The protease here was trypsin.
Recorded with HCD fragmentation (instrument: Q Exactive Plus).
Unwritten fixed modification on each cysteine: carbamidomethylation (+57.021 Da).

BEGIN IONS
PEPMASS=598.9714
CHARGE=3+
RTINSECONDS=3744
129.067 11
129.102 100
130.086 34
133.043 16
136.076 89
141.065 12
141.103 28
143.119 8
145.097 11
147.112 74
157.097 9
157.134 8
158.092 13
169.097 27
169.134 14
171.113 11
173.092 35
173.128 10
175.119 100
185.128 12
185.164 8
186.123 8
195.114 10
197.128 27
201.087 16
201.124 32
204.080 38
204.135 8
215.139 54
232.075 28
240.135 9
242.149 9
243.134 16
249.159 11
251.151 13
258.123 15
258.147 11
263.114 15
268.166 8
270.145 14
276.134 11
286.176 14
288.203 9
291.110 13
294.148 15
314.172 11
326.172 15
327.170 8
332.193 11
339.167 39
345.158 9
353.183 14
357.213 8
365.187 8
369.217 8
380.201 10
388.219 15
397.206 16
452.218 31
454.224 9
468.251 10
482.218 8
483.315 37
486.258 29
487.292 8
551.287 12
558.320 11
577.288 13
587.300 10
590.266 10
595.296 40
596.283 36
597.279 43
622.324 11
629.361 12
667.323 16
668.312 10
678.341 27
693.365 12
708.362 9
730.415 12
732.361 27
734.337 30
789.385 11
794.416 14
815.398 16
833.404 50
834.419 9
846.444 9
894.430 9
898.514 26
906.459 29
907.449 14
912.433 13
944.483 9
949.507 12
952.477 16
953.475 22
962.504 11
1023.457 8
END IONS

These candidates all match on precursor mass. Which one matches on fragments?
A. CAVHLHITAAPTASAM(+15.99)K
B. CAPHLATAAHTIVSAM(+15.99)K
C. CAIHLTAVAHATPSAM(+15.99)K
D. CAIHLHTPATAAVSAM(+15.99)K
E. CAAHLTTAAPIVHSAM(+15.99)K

Best fit: D
Matched ions (b and y): 5 for A, 6 for B, 8 for C, 16 for D and 5 for E.

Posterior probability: 99%
Interpreted peaks:
ion	m/z
y(1)-H2O	129.102
y(1)-NH3	130.086
a(1)	133.043
y(1)	147.112
a(2)	204.080
b(2)	232.075
internal AVS-H2O	240.135
internal AAV	242.149
internal AVS	258.147
internal TPA	270.145
y(2)	294.148
b(3)	345.158
y(3)	365.187
y(4)-CH4SO	388.219
y(4)	452.218
a(4)	454.224
b(4)	482.218
y(5)-CH4SO	487.292
y(5)	551.287
b(5)-H2O	577.288
b(11) 2+	587.300
b(5)	595.296
y(6)	622.324
y(7)-CH4SO	629.361
y(7)	693.365
y(8)-CH4SO	730.415
b(6)	732.361
y(8)	794.416
b(7)-H2O	815.398
b(7)	833.404
y(10)-H2O	944.483
y(10)	962.504